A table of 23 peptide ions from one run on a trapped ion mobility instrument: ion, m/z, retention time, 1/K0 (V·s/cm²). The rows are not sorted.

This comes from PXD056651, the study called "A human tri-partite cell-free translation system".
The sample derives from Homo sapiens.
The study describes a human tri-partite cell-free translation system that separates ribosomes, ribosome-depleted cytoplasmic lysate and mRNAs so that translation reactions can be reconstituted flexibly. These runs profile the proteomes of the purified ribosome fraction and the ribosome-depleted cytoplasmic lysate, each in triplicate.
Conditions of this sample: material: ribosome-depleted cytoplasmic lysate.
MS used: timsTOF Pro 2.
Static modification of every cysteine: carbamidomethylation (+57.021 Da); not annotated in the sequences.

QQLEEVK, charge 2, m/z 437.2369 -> 1/K0 0.782, RT 16.7 min
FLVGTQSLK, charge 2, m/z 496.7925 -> 1/K0 0.838, RT 55.2 min
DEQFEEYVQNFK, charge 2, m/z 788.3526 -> 1/K0 1.042, RT 76.0 min
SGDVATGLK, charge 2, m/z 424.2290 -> 1/K0 0.741, RT 19.3 min
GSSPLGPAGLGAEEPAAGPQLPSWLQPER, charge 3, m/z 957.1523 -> 1/K0 1.021, RT 103.5 min
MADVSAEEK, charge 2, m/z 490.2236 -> 1/K0 0.842, RT 16.0 min
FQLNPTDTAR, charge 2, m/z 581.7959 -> 1/K0 0.912, RT 46.1 min
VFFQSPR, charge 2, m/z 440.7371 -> 1/K0 0.810, RT 44.6 min
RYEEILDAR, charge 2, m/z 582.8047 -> 1/K0 0.924, RT 35.7 min
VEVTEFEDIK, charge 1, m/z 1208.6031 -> 1/K0 1.281, RT 62.0 min
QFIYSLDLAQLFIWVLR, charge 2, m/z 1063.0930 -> 1/K0 1.221, RT 106.8 min
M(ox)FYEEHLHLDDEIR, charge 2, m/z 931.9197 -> 1/K0 1.111, RT 57.9 min
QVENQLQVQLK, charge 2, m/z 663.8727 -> 1/K0 0.960, RT 50.3 min
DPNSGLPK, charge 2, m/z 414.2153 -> 1/K0 0.738, RT 19.3 min
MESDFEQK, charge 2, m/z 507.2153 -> 1/K0 0.838, RT 19.6 min
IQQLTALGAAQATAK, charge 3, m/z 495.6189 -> 1/K0 0.820, RT 55.6 min
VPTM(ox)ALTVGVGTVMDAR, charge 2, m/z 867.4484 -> 1/K0 1.113, RT 79.5 min
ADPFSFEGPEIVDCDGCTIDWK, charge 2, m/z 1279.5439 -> 1/K0 1.272, RT 100.9 min
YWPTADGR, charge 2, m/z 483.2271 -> 1/K0 0.820, RT 35.8 min
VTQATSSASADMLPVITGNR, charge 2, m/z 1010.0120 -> 1/K0 1.153, RT 73.3 min
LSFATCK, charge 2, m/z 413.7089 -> 1/K0 0.752, RT 31.8 min
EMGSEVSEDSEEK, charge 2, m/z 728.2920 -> 1/K0 0.953, RT 18.8 min
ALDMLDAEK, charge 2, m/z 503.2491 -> 1/K0 0.832, RT 50.3 min